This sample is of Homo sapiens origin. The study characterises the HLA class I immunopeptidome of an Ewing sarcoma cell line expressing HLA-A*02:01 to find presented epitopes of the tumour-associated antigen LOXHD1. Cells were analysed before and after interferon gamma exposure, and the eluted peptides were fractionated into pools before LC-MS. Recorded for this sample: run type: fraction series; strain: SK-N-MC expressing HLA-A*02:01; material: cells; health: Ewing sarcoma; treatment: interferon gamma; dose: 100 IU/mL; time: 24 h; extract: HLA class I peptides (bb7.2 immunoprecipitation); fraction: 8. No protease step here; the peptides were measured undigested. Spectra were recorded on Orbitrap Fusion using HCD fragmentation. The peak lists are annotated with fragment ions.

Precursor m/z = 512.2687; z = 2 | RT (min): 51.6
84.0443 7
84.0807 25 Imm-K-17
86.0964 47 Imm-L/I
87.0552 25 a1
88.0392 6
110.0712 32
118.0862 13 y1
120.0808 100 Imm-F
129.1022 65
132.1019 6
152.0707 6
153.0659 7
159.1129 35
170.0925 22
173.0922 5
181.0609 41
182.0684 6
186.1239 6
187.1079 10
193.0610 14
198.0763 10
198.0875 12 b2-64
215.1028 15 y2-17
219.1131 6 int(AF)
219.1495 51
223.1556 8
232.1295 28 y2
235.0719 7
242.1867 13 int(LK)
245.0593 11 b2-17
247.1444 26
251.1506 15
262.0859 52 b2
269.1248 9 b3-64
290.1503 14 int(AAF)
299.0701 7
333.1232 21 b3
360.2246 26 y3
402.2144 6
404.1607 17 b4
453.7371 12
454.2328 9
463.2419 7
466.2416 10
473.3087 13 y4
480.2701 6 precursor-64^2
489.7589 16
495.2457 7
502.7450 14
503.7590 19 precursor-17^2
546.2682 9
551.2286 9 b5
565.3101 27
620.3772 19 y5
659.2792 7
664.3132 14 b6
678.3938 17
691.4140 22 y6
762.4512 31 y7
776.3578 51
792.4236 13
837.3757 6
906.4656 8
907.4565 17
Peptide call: NM(ox)AAFLKNV
Certainty: 0.99
Monoisotopic mass: 1022.5219 Da
Mass error: +0.9 ppm
Intensity explained: 47%
Cleavages seen: 7 of 8
Protein: Integrator complex subunit 8 (INTS8, Q75QN2)
Observed mass: 1022.523 Da